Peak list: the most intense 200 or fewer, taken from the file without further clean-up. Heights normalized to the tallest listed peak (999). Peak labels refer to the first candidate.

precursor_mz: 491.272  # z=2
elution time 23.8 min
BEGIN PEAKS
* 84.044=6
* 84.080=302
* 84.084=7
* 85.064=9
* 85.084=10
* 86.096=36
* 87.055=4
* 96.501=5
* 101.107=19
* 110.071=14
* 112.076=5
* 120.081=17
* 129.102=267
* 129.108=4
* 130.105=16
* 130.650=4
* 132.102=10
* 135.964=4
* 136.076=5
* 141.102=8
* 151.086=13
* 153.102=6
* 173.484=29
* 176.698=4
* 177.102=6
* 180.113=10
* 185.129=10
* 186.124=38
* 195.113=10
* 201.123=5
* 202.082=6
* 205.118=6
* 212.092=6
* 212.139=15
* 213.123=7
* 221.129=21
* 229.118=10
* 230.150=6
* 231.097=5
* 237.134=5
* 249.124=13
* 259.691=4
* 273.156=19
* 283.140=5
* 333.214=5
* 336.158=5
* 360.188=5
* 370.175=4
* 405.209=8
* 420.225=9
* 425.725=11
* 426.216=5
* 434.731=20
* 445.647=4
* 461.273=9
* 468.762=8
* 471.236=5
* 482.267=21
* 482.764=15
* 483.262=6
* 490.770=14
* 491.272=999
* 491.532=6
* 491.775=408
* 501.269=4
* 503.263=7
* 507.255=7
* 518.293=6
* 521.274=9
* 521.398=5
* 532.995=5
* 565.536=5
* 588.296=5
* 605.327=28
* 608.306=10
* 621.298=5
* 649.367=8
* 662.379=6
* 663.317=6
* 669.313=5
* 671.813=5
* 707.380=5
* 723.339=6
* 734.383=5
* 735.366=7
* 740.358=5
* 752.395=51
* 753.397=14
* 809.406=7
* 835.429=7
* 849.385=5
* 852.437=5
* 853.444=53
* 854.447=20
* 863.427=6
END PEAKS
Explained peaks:
mz,ion
84.080,imm. K-NH3
85.084,imm. K-NH3 13C
86.096,imm. L/I
87.055,imm. N
101.107,a1
120.081,imm. F
132.102,y1
212.139,b2-H2O
213.123,b2-NH3
229.118,y2-NH3
230.150,b2
273.156,internal SGK
336.158,internal TFS
360.188,b3-NH3
420.225,internal FSGK
425.725,b8(2+)
461.273,y4
482.267,p-H2O(2+)
482.764,p-H2O(2+) 13C
483.262,p-H2O(2+) 13C2
491.272,p(2+)
491.775,p(2+) 13C
501.269,y5-NH3
503.263,b5-H2O
518.293,y5
521.274,b5
588.296,y6-NH3
605.327,y6
649.367,b6
734.383,y7-H2O
735.366,y7-NH3
752.395,y7
753.397,y7 13C
835.429,y8-H2O
853.444,y8
854.447,y8 13C
Sequence: KTFSGKSNL (almost certain, 99%)
Monoisotopic mass: 980.5291 Da | Bond coverage: 7 of 8 | Source protein: Zinc finger protein OZF (ZNF146, Q15072) | Residues: 135-143 | Species: Homo sapiens | Observed mass: 980.529 Da | Residues whose order the peaks leave open: S7-N8

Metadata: The sample under study is from Homo sapiens. Conditions of this sample: run type: fraction series; strain: SK-N-MC expressing HLA-A*02:01; material: cells; health: Ewing sarcoma; treatment: interferon gamma; dose: 100 IU/mL; time: 24 h; extract: HLA class I peptides (bb7.2 immunoprecipitation); fraction: 1. Data were acquired on peptides that had not been treated with a protease. For these measurements the instrument was Orbitrap Fusion and fragmentation was done by HCD.